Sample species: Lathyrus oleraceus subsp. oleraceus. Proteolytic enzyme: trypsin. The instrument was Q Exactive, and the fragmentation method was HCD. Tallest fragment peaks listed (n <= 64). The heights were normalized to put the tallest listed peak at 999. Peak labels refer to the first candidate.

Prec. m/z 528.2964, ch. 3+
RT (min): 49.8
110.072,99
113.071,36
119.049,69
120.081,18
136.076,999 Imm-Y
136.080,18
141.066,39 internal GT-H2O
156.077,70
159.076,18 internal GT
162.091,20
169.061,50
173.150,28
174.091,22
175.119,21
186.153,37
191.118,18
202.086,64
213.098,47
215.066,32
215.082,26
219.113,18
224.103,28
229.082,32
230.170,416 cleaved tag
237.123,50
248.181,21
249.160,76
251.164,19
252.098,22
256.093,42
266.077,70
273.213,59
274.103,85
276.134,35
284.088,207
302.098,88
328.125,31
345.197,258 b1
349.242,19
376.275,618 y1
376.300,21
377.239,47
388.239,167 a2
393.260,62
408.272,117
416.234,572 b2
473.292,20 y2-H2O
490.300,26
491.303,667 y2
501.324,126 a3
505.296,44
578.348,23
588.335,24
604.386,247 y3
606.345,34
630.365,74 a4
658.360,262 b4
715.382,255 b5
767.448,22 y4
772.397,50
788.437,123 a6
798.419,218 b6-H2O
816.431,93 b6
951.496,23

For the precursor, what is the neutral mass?
It comes to 1581.867 Da, via (m/z − 1.00728) × 3.

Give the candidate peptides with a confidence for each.
#1 (tmt)-DAIEGTYIDK(tmt) (confident, 99%)

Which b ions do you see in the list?
b1, b2, b4, b5 and b6.